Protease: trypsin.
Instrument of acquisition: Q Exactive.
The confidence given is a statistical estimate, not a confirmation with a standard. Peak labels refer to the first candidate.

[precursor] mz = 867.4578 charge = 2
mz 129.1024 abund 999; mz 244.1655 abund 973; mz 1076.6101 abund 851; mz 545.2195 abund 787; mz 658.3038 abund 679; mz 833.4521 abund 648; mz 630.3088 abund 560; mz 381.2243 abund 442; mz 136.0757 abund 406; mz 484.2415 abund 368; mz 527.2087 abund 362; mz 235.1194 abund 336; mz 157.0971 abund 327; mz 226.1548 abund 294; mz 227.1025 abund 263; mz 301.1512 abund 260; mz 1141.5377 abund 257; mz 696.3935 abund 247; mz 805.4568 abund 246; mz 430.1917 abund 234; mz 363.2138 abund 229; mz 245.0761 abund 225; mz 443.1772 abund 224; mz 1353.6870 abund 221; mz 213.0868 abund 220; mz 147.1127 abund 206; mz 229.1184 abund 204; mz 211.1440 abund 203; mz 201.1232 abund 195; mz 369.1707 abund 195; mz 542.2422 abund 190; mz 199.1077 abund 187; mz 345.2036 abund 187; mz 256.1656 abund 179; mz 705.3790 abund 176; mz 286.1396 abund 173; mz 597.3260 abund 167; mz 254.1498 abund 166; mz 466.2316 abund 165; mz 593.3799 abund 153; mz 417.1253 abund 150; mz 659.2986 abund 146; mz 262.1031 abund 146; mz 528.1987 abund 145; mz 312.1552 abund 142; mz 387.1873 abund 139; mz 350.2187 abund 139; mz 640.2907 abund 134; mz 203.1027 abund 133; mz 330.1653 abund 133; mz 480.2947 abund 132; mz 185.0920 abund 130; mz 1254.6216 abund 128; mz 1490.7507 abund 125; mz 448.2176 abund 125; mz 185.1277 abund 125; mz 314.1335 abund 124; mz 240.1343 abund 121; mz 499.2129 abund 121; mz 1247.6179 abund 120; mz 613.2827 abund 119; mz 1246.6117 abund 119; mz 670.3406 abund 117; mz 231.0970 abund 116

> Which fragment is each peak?
147.1127 y1; 244.1655 y2; 381.2243 y3; 480.2947 y4; 593.3799 y5; 1076.6101 y10; 301.1512 b3; 430.1917 b4; 545.2195 b5; 658.3038 b6; 1141.5377 b11; 1254.6216 b12; 1353.6870 b13; 1490.7507 b14; 129.1024 y1-H2O; 226.1548 y2-H2O; 363.2138 y3-H2O; 527.2087 b5-H2O; 528.1987 b5-NH3; 640.2907 b6-H2O; 630.3088 a6; 312.1552 LTD-H2O internal; 330.1653 LTD internal; 350.2187 IVH internal; 387.1873 GLTD internal; 417.1253 GDED internal; 484.2415 PGLTD internal; 597.3260 PGLTDI internal

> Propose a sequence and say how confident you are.
KGDEDIPGLTDIVHPK - confident, 99%

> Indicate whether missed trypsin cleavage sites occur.
The enzyme failed to cut after K1, giving a count of 1.